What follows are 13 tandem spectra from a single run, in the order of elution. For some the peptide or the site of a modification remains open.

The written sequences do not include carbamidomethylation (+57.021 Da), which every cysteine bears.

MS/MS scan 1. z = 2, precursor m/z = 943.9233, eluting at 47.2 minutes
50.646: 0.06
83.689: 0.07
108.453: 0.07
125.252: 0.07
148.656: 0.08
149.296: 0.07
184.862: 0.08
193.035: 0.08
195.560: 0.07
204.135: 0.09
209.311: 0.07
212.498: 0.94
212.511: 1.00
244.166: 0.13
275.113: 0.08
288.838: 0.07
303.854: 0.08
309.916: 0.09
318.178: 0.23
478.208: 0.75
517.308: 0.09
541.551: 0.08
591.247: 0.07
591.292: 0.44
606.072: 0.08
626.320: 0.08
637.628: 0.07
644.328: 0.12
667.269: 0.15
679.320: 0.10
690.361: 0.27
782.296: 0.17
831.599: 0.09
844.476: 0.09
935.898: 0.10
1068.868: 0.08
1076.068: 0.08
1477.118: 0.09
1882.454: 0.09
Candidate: VGDEEHDGCVVVICNGK
Reliability: high, 99%
Modifications: only the fixed ones | Share of listed intensity explained: 34% | Backbone bonds with an ion: 8 of 16 | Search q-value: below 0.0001 | Precursor neutral mass: 1885.832 Da
Marked peaks: {"y_4": 478.208, "y_5": 591.292, "y_6": 690.361, "y_3": 318.178, "b_7": 782.296, "b_6": 667.269, "y_12^2": 679.320, "y_2": 204.135}

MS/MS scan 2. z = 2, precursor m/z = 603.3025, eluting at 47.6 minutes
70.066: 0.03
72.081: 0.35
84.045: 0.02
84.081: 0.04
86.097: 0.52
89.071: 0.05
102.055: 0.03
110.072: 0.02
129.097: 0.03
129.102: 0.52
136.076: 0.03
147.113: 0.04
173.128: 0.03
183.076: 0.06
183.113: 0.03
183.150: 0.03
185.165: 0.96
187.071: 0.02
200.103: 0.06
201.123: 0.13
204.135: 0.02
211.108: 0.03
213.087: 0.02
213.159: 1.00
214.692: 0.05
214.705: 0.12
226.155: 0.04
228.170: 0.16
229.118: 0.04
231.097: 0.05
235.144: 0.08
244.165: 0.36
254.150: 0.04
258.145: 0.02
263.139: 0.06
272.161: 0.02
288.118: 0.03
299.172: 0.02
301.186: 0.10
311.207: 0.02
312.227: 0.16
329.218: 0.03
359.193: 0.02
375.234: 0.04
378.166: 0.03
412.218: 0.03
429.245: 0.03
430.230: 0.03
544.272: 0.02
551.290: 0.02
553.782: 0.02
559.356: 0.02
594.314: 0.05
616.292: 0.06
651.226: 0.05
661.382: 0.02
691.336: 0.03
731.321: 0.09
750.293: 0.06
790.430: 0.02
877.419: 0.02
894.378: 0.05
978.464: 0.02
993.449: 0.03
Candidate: VIVYDGEADPK
Reliability: fairly high, 90%
Modifications: none | Share of listed intensity explained: 74% | Backbone bonds with an ion: 8 of 10 | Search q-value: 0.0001 | Precursor neutral mass: 1204.590 Da
Marked peaks: {"b_2": 213.159, "a_2": 185.165, "y_1-H2O": 129.102, "imm L/I": 86.097, "y_2": 244.165, "imm V": 72.081, "b_3": 312.227, "y_7": 731.321, "int. VY-CO": 235.144, "int. VY": 263.139, "y_6": 616.292, "y_8": 894.378, "y_1": 147.113, "y_2-H2O": 226.155, "imm K-NH3": 84.081, "imm E": 102.055, "imm Y": 136.076, "y_4-H2O": 412.218, "imm P": 70.066, "y_9": 993.449, "y_4": 430.230, "int. VYD": 378.166, "imm E-H2O": 84.045, "y_3": 359.193, "int. GE": 187.071, "int. DP": 213.087}

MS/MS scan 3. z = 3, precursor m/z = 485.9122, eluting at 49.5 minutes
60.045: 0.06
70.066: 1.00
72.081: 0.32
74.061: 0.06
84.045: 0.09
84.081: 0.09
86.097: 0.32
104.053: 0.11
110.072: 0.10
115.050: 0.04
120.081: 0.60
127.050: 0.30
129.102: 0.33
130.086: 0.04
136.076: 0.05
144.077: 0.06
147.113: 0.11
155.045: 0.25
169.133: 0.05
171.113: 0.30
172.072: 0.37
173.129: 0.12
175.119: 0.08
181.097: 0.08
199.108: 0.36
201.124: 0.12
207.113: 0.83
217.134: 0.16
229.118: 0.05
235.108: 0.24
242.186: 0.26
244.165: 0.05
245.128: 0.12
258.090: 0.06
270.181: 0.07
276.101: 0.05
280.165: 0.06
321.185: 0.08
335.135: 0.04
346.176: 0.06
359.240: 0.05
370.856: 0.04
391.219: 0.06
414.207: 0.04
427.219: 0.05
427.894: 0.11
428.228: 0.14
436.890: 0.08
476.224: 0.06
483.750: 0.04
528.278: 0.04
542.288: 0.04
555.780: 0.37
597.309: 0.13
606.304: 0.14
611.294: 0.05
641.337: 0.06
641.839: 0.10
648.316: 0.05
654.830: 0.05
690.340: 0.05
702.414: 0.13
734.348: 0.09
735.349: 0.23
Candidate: FPTPVSHSEDLAR
Reliability: high, 99%
Modifications: none | Share of listed intensity explained: 39% | Backbone bonds with an ion: 7 of 12 | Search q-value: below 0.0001 | Precursor neutral mass: 1454.715 Da
Marked peaks: {"imm P": 70.066, "imm F": 120.081, "y_10^2": 555.780, "imm V": 72.081, "imm L/I": 86.097, "a_2": 217.134, "y_11^2": 606.304, "b_2": 245.128, "imm H": 110.072, "imm E-H2O": 84.045, "y_12^3": 436.890, "y_1": 175.119, "imm S": 60.045, "b_3": 346.176, "imm T": 74.061, "y_3": 359.240, "y_6": 690.340, "y_12^2": 654.830, "y_10^3": 370.856, "y_7^2": 414.207}

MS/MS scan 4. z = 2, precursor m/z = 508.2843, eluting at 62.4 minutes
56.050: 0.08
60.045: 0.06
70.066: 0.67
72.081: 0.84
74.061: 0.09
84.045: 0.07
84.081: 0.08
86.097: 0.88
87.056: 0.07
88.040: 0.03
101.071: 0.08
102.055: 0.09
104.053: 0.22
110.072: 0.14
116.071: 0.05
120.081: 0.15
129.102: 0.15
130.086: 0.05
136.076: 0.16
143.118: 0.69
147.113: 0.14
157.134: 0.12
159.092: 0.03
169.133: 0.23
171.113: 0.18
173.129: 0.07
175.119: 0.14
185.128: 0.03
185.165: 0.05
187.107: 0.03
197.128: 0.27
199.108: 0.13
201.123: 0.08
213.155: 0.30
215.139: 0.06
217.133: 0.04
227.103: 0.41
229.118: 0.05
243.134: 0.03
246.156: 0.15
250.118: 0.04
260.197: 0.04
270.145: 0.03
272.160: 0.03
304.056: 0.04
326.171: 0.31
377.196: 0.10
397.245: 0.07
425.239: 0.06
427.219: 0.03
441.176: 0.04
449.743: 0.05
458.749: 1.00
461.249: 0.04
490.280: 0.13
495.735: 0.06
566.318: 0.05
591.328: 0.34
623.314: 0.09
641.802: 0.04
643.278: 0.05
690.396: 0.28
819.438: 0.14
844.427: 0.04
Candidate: VPEVTIMAR
Reliability: high, 99%
Modifications: none | Share of listed intensity explained: 67% | Backbone bonds with an ion: 8 of 8 | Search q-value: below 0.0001 | Precursor neutral mass: 1014.554 Da
Marked peaks: {"y_8^2": 458.749, "imm L/I": 86.097, "imm V": 72.081, "imm P": 70.066, "int. PE": 227.103, "y_5": 591.328, "b_3": 326.171, "y_6": 690.396, "b_2": 197.128, "a_2": 169.133, "imm M": 104.053, "y_2": 246.156, "y_1": 175.119, "y_7": 819.438, "int. PE-CO": 199.108, "y_4": 490.280, "y_3": 377.196, "imm E": 102.055, "imm T": 74.061, "int. VT": 201.123, "int. VT-CO": 173.129, "a_4": 397.245, "imm E-H2O": 84.045, "b_4": 425.239, "int. TI": 215.139, "y_8-H2O^2": 449.743, "int. EV": 229.118, "int. PEVT": 427.219}

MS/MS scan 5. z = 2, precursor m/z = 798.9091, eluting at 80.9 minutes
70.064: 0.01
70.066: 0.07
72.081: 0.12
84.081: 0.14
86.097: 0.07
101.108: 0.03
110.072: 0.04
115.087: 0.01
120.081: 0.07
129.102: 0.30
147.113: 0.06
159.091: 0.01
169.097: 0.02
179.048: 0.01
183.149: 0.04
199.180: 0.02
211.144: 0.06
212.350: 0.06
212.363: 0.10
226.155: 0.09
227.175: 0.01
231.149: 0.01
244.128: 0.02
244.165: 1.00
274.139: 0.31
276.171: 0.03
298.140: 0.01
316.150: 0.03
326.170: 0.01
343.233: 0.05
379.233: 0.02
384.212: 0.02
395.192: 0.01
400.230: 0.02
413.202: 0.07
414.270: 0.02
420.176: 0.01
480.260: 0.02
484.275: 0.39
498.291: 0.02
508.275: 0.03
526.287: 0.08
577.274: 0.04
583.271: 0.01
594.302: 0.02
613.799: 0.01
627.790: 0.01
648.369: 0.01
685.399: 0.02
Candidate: KFGFNPEESFAVPK
Reliability: high, 99%
Modifications: none | Share of listed intensity explained: 57% | Backbone bonds with an ion: 8 of 13 | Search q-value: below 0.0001 | Precursor neutral mass: 1595.804 Da
Marked peaks: {"y_2": 244.165, "y_1-H2O": 129.102, "imm K-NH3": 84.081, "imm V": 72.081, "y_2-H2O": 226.155, "imm P": 70.066, "imm F": 120.081, "y_1": 147.113, "y_3": 343.233, "b_5-NH3": 577.274, "a_1": 101.108, "b_2": 276.171, "b_5": 594.302, "b_4": 480.260, "y_4": 414.270, "y_6": 648.369, "b_11^2": 627.790, "b_10-H2O^2": 583.271}

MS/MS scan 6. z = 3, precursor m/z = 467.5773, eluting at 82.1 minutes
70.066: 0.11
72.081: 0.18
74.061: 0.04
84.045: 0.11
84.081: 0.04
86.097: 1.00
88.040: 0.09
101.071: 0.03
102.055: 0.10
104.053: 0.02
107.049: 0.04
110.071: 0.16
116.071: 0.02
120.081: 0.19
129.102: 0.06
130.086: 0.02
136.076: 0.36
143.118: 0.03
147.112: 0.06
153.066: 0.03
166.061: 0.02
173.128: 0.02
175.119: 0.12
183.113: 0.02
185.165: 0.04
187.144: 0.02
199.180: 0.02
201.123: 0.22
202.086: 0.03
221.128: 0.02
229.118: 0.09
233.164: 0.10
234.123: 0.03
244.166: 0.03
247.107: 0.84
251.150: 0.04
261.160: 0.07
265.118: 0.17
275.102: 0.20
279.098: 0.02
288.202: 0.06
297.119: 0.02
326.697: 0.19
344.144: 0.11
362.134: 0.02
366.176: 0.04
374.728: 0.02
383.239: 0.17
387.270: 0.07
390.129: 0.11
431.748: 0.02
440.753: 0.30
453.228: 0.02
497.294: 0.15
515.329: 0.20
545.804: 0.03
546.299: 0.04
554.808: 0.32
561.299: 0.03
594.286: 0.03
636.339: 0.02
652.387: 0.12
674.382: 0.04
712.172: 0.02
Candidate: EYDLDLHQVLR
Reliability: high, 99%
Modifications: none | Share of listed intensity explained: 70% | Backbone bonds with an ion: 10 of 10 | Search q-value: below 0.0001 | Precursor neutral mass: 1399.710 Da
Marked peaks: {"imm L/I": 86.097, "imm Y": 136.076, "y_9^2": 554.808, "y_7^2": 440.753, "int. DL-CO": 201.123, "b_2-H2O": 275.102, "y_4": 515.329, "y_5^2": 326.697, "imm V": 72.081, "a_2": 265.118, "y_6^2": 383.239, "imm H": 110.071, "y_8^2": 497.294, "y_1": 175.119, "y_5": 652.387, "b_3-H2O": 390.129, "imm E-H2O": 84.045, "int. DLD": 344.144, "a_1": 102.055, "int. DL": 229.118, "imm D": 88.040, "y_3": 387.270, "y_2": 288.202, "y_9-NH3^2": 546.299, "int. LH": 251.150, "int. DLH": 366.176, "y_9-H2O^2": 545.804, "imm Q": 101.071, "int. YD": 279.098, "y_7-H2O^2": 431.748, "y_6-NH3^2": 374.728, "y_10^2": 636.339}

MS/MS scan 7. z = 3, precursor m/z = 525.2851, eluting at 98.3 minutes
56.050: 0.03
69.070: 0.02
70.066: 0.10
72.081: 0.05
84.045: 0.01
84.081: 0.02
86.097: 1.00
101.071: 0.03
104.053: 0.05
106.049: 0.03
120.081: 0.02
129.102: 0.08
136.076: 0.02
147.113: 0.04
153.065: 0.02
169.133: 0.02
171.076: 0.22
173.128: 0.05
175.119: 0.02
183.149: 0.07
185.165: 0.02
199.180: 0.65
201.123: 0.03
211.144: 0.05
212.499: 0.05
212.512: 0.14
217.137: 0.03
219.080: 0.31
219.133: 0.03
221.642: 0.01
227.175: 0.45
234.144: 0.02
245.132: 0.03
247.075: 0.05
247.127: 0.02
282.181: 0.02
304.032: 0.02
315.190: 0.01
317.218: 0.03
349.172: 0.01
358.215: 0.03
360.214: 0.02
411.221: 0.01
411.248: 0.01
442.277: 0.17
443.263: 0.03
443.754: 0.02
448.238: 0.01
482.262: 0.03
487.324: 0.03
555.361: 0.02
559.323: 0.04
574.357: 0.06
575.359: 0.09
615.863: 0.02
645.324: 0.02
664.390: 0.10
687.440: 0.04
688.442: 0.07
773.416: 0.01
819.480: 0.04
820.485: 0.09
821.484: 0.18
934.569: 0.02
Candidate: DMPLAEAYKIPGLR
Reliability: fairly high, 90%
Modifications: none | Share of listed intensity explained: 41% | Backbone bonds with an ion: 6 of 13 | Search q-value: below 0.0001 | Precursor neutral mass: 1572.833 Da
Marked peaks: {"imm L/I": 86.097, "a_2": 219.080, "y_4": 442.277, "imm P": 70.066, "y_12^2": 664.390, "imm M": 104.053, "b_2": 247.075, "y_10^2": 559.323, "y_12^3": 443.263, "int. PLAEA": 482.262, "int. PLA": 282.181, "imm Y": 136.076, "y_1": 175.119, "y_5": 555.361, "int. PLAEAY": 645.324, "y_11^2": 615.863, "imm K-NH3": 84.081, "imm E-H2O": 84.045, "y_4^2": 221.642, "int. PLAE": 411.221}

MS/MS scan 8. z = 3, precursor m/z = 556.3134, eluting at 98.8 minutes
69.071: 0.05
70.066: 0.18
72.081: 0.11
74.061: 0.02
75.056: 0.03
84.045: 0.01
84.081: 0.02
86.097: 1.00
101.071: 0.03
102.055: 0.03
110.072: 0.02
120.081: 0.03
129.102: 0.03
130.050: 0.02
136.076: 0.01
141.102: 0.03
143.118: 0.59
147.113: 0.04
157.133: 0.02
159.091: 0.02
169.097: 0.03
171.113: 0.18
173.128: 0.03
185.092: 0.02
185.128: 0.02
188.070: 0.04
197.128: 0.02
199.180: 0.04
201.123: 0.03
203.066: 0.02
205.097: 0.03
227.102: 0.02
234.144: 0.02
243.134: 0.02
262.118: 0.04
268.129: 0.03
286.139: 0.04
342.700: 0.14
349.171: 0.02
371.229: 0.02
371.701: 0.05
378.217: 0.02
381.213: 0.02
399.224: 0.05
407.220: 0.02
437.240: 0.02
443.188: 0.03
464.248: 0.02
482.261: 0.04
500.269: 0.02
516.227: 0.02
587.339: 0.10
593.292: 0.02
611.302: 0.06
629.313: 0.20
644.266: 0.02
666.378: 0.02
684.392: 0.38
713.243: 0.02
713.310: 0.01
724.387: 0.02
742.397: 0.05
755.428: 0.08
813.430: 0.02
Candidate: GIPSTLTEIAPPEITK
Reliability: fairly high, 90%
Modifications: none | Share of listed intensity explained: 76% | Backbone bonds with an ion: 5 of 15 | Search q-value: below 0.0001 | Precursor neutral mass: 1665.918 Da
Marked peaks: {"imm L/I": 86.097, "a_2": 143.118, "y_6": 684.392, "int. PSTLTE": 629.313, "b_2": 171.113, "imm P": 70.066, "y_6^2": 342.700, "y_5": 587.339, "y_7": 755.428, "int. IPST": 399.224, "y_1": 147.113, "int. PST": 286.139, "int. AP": 169.097, "y_1-H2O": 129.102, "imm E": 102.055, "int. AP-CO": 141.102, "int. PST-H2O": 268.129, "int. IA-CO": 157.133, "int. EI": 243.134, "int. IA": 185.128, "int. PPEI": 437.240, "int. PSTLT": 500.269, "int. PS": 185.092, "y_6-H2O": 666.378, "y_1^2": 74.061, "imm K-NH3": 84.081, "int. PE": 227.102, "y_7^2": 378.217, "imm E-H2O": 84.045}

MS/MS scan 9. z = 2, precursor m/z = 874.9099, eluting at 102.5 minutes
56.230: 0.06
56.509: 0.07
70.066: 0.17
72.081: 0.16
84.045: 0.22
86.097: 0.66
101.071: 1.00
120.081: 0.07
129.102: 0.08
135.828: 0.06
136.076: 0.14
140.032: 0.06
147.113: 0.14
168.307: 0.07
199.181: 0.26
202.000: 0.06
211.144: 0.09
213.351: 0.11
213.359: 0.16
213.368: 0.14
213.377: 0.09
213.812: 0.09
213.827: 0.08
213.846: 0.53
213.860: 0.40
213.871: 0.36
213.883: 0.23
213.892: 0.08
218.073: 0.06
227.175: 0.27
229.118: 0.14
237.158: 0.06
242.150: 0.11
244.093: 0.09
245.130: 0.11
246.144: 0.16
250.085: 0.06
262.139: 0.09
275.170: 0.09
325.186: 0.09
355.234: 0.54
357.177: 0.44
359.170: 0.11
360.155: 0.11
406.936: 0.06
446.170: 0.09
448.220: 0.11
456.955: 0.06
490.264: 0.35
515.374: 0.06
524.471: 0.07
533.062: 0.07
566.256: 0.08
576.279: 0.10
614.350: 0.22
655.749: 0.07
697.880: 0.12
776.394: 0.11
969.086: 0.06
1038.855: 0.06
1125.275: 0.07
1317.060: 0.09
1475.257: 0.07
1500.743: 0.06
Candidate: IDQMADEGLLSGAWDK
Reliability: fairly high, 90%
Modifications: none | Share of listed intensity explained: 30% | Backbone bonds with an ion: 7 of 15 | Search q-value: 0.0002 | Precursor neutral mass: 1747.805 Da
Marked peaks: {"imm Q": 101.071, "imm L/I": 86.097, "b_3": 357.177, "imm E-H2O": 84.045, "b_2": 229.118, "y_1": 147.113, "y_7": 776.394, "y_3": 448.220, "y_5": 576.279, "y_2": 262.139, "y_1-H2O": 129.102}

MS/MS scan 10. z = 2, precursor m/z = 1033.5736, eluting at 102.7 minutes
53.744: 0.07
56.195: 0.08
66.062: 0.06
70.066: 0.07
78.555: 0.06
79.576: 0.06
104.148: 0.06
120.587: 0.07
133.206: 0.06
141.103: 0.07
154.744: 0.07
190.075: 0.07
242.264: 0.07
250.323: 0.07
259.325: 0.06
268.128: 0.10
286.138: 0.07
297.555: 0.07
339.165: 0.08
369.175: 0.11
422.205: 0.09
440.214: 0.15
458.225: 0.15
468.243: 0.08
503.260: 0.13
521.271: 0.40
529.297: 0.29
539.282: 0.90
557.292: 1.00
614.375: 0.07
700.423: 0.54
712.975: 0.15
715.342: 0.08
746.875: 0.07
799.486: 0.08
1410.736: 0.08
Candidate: APSTTVPTAEQIAVPETLLK
Reliability: low, 60%
Next best: another sequence or form - low, 40%
Precursor neutral mass: 2065.133 Da
Marked peaks: {"b_6": 557.292, "b_6-H2O": 539.282, "y_6": 700.423, "a_6": 529.297, "b_5-H2O": 440.214, "b_5": 458.225, "int. PST-H2O": 268.128, "y_7": 799.486, "b_4-H2O": 339.165, "imm P": 70.066, "int. PST": 286.138, "a_2": 141.103}

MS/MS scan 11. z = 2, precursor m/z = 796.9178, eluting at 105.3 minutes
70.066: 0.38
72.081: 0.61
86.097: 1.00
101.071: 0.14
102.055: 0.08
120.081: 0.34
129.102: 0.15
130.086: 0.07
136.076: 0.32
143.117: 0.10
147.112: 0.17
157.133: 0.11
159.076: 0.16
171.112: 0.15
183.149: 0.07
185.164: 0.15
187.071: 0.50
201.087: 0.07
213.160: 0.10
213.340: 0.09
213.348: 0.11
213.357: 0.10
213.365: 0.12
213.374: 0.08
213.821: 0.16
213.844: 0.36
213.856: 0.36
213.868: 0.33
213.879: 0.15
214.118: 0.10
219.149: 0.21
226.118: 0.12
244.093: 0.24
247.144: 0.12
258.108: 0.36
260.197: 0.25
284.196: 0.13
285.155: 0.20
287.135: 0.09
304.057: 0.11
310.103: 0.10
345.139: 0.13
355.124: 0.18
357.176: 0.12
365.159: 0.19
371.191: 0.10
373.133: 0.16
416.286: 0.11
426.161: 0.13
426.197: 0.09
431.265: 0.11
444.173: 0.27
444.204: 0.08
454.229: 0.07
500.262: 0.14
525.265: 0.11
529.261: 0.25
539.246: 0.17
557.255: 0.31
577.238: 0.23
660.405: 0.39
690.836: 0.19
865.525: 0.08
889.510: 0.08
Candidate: GEGEAIFTQPFGVIK
Reliability: high, 99%
Modifications: none | Share of listed intensity explained: 59% | Backbone bonds with an ion: 10 of 14 | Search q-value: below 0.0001 | Precursor neutral mass: 1591.821 Da
Marked peaks: {"imm L/I": 86.097, "imm V": 72.081, "b_2": 187.071, "y_6": 660.405, "imm P": 70.066, "int. GEA": 258.108, "imm F": 120.081, "b_6": 557.255, "b_5": 444.173, "a_6": 529.261, "y_2": 260.197, "b_3": 244.093, "b_4-H2O": 355.124, "b_6-H2O": 539.246, "y_1": 147.112, "b_4": 373.133, "a_2": 159.076, "y_1-H2O": 129.102, "int. VI-CO": 185.164, "imm Q": 101.071, "a_4": 345.139, "b_5-H2O": 426.161, "int. QP": 226.118, "y_4": 416.286, "int. GEAI": 371.191, "int. VI": 213.160, "y_8": 889.510, "imm E": 102.055, "y_1-NH3": 130.086, "int. EA": 201.087}

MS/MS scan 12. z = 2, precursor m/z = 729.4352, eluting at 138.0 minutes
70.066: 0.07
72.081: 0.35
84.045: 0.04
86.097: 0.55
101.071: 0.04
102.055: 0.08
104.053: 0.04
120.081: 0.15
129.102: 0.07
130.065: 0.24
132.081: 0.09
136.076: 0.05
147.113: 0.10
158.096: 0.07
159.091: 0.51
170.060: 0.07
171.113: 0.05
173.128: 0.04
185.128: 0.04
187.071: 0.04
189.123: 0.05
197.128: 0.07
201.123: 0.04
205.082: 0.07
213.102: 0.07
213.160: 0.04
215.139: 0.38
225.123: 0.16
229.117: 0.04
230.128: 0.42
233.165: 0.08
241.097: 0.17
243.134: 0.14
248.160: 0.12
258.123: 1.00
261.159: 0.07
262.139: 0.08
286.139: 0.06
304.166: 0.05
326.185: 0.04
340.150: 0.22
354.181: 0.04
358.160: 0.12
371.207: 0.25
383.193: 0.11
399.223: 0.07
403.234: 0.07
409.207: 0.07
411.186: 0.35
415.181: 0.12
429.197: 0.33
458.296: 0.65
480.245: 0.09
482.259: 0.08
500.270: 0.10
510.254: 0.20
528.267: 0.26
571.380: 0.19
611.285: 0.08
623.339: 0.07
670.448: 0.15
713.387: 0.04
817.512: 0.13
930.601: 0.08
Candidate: EIDAVLFVLPITK
Reliability: high, 99%
Modifications: none | Share of listed intensity explained: 57% | Backbone bonds with an ion: 10 of 12 | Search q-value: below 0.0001 | Precursor neutral mass: 1456.856 Da
Marked peaks: {"y_4": 458.296, "imm L/I": 86.097, "a_2": 215.139, "imm V": 72.081, "b_4-H2O": 411.186, "b_4": 429.197, "b_5": 528.267, "b_3-H2O": 340.150, "b_5-H2O": 510.254, "y_5": 571.380, "b_2-H2O": 225.123, "y_6": 670.448, "imm F": 120.081, "b_2": 243.134, "y_7": 817.512, "b_3": 358.160, "y_2": 248.160, "y_1": 147.113, "a_5": 500.270, "a_1": 102.055, "y_8": 930.601, "int. LF-CO": 233.165, "int. IDAV": 399.223, "imm P": 70.066, "y_1-H2O": 129.102, "int. LF": 261.159, "b_6-H2O": 623.339, "int. DAV": 286.139, "int. AV": 171.113, "int. VL": 213.160, "imm E-H2O": 84.045, "int. ID-CO": 201.123, "int. ID": 229.117, "int. DA": 187.071}
Likely interfering peptide: WALFDDVMAFDK/2 at m/z 729.34, with b_2 258.123, y_2 262.139, b_3 371.207, y_3 409.207, y_4 480.245, y_5 611.285

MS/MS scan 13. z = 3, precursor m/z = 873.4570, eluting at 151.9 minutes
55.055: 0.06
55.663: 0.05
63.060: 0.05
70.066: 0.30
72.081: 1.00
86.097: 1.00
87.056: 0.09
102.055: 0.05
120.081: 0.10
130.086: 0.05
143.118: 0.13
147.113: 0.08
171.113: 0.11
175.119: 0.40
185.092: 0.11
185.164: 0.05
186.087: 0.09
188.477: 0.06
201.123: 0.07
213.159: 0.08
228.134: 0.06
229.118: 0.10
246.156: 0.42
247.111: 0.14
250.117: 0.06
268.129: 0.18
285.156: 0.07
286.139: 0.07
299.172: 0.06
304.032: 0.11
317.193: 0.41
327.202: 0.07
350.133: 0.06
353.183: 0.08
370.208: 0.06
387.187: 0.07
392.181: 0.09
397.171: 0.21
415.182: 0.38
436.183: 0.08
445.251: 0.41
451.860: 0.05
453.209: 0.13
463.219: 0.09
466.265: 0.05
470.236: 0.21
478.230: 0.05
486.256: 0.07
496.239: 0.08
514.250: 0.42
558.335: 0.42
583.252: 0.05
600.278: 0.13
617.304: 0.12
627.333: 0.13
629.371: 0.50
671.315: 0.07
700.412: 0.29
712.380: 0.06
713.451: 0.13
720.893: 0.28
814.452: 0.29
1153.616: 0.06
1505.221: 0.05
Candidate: GLNNAFAYDLVPSTEVINAALQAAR
Reliability: high, 99%
Modifications: none | Share of listed intensity explained: 84% | Backbone bonds with an ion: 13 of 24 | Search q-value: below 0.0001 | Precursor neutral mass: 2617.349 Da
Marked peaks: {"imm L/I": 86.097, "imm V": 72.081, "y_6": 629.371, "y_2": 246.156, "y_5": 558.335, "int. PSTEV": 514.250, "y_3": 317.193, "y_4": 445.251, "y_1": 175.119, "int. PSTE": 415.182, "imm P": 70.066, "y_8": 814.452, "y_7": 700.412, "y_14^2": 720.893, "b_5": 470.236, "b_3-NH3": 268.129, "a_2": 143.118, "b_5-NH3": 453.209, "b_6-NH3": 600.278, "int. PSTEVI": 627.333, "b_6": 617.304, "int. PS": 185.092, "b_2": 171.113, "imm F": 120.081, "int. DL": 229.118, "int. YDL": 392.181, "int. AYDL": 463.219, "imm N": 87.056, "int. NA": 186.087, "int. LV": 213.159, "int. PST": 286.139, "b_7-NH3": 671.315, "int. VIN": 327.202, "int. DL-CO": 201.123, "b_3": 285.156, "int. LN": 228.134, "int. INA": 299.172, "y_14-NH3^2": 712.380, "int. AYD": 350.133, "int. INAA": 370.208, "int. LV-CO": 185.164, "imm E": 102.055}

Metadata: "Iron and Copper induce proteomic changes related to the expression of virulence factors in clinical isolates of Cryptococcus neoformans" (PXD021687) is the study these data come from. Sample organism: Cryptococcus neoformans VNI. Experimental condition: strain: clinical isolate 2807 (VNI); material: cytoplasmic protein extract of yeast cells; medium: minimal medium. Protease used: trypsin. Mass spectrometer used: Q Exactive HF.